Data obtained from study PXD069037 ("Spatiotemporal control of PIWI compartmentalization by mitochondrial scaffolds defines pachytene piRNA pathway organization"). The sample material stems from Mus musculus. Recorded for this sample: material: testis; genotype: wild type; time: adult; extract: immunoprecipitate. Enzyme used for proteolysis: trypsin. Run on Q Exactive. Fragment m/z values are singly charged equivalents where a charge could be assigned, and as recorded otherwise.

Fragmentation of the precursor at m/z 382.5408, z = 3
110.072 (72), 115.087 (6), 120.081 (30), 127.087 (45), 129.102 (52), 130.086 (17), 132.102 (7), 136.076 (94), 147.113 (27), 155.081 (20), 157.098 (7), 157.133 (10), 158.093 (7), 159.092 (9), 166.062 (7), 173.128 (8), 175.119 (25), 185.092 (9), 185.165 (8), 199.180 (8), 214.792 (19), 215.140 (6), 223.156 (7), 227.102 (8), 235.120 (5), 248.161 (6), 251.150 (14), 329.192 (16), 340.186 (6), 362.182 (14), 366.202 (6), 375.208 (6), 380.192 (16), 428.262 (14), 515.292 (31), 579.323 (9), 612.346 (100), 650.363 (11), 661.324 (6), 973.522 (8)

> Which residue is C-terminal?
Arginine, written R.

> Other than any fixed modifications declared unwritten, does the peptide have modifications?
Modifications to report: none.

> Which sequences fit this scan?
GPELHPSVGPR (very strong, 99%)

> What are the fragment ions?
y1: 175.119
y3: 329.192
y4: 428.262
y5: 515.292
y6: 612.346
y7(2+): 375.208
b2: 155.081
y1-NH3: 158.093
y7-H2O(2+): 366.202
y9-H2O: 973.522
a2: 127.087
internal VG-CO: 129.102
internal VG: 157.098
internal PS: 185.092
internal LH-CO: 223.156
internal PE: 227.102
internal HP: 235.120
internal LH: 251.150
internal PEL: 340.186
internal ELH-H2O: 362.182
internal ELH: 380.192
imm H: 110.072

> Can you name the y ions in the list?
y1, y3, y4, y5, y6 and y7.

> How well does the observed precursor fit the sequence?
m/z calculated: 382.5402. Resulting error: +1.5 ppm.

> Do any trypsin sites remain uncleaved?
None present.